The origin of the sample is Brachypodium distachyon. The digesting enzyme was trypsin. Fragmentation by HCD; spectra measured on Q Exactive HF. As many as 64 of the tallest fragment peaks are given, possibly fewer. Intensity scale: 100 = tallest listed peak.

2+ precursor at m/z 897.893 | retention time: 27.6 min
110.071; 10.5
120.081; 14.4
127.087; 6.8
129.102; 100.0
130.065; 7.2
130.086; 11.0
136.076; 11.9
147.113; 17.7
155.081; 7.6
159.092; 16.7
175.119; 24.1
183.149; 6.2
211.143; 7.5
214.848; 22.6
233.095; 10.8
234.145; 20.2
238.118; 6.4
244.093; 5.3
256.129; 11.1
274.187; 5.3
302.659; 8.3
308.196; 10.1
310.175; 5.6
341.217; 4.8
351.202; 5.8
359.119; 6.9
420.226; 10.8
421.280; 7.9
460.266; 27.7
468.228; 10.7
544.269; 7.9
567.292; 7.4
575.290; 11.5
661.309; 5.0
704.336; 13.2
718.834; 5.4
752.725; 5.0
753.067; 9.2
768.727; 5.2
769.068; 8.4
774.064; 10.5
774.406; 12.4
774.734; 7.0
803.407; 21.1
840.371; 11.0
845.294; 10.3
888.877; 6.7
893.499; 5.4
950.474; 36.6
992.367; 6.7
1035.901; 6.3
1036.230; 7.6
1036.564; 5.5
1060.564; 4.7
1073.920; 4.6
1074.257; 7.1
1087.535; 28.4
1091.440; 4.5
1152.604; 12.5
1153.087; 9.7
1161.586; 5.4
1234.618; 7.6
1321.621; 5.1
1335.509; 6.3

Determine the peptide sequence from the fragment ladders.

At charge 2+, a precursor m/z of 897.893 gives a neutral mass of 1793.771 Da.

y series | from C-terminus | start H2O + H+ (19.018):
y1 175.119: +156.101 = R
y2 274.187: +99.068 = V
y3 460.266: +186.079 = W
y4 575.290: +115.024 = D
y5 704.336: +129.046 = E
y6 803.407: +99.071 = V
y7 950.474: +147.067 = F
y8 1087.535: +137.061 = H
y9 1234.618: +147.083 = F
From the final y ion to the whole peptide (MH+): 560.16 = an unread stretch

b-ion ladder, read starting at the N-terminus, from a single proton (1.007):
b? 244.093: +243.086 = a gap that could be D + Q, or E + N, or G + W
b? 359.119: +115.026 = D
b? 845.294: +486.175 = an unread stretch
b? 992.367: +147.073 = F
b? 1091.440: +99.073 = V
b? 1335.509: +244.069 = a gap that could be D + E, or M(+15.99) + P
Mass difference, last b ion to MH+ minus H2O: 441.26 = an unread stretch

Between the cleavages of b 359.119 and y 1234.618, by the precursor mass: 202.05 = a gap that could be D + S

These singly charged ions give only part of the sequence: <243.086>D<202.05>FHFVEDWVR.

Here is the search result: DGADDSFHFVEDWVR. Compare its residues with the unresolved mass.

- DGA: calculated 243.086, observed 243.086
- DS: calculated 202.059, observed 202.05
Total: 1793.765 Da calculated, 1793.771 Da from the precursor.

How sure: confident, 99%
Assigned peaks:
* 950.474 = y7
* 1087.535 = y8
* 460.266 = y3
* 175.119 = y1
* 803.407 = y6
* 159.092 = Imm-W
* 120.081 = Imm-F
* 704.336 = y5
* 575.290 = y4
* 840.371 = y14^2
* 110.071 = Imm-H
* 845.294 = b8
* 544.269 = y8^2
* 1234.618 = y9
* 359.119 = b4
* 992.367 = b9
* 888.877 = parent-H2O^2
* 1335.509 = b12
* 718.834 = y11^2
* 274.187 = y2
* 244.093 = b3
* 1321.621 = y10
* 661.309 = y10^2
* 1091.440 = b10